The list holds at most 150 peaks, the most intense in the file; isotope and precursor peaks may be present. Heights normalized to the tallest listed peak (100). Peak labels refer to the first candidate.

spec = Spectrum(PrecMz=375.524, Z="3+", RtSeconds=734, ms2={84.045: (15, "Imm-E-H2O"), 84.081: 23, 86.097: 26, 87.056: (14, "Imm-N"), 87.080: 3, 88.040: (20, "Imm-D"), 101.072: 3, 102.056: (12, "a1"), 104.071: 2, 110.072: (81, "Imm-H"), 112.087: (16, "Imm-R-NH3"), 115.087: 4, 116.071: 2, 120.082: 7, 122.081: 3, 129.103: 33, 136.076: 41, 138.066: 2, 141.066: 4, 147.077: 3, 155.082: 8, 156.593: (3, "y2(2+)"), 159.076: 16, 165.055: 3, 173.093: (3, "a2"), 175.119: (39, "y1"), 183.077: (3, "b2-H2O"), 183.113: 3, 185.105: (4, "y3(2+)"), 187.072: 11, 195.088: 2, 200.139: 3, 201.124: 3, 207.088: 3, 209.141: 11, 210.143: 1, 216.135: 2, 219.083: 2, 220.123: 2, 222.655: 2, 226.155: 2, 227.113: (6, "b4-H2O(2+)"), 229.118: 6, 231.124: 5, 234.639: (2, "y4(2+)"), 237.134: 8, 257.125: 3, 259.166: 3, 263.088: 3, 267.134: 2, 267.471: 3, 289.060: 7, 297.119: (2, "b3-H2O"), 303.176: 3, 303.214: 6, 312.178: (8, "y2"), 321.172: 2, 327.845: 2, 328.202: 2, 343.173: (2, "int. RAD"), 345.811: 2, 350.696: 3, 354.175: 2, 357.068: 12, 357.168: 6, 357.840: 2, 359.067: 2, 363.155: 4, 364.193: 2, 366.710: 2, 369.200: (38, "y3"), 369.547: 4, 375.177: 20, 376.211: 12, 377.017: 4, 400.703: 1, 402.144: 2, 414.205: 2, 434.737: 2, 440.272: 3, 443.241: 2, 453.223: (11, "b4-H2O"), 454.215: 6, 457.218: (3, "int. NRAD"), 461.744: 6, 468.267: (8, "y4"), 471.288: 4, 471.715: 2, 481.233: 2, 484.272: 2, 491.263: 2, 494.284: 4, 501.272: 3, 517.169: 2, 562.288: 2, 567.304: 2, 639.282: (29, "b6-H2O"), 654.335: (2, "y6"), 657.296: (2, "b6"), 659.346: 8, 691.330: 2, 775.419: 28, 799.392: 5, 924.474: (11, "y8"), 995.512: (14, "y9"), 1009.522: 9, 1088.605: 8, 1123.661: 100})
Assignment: EANRADVGHR [99%]
Modifications: none; Calculated mass: 1123.5483 Da; Organism: Homo sapiens

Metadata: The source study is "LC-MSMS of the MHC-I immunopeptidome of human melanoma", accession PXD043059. The biological source of the sample is Homo sapiens. Sample conditions: extract: MHC class I immunoprecipitated peptides. No protease digestion was performed before the peptides were measured. The measurements were made on orbitrap.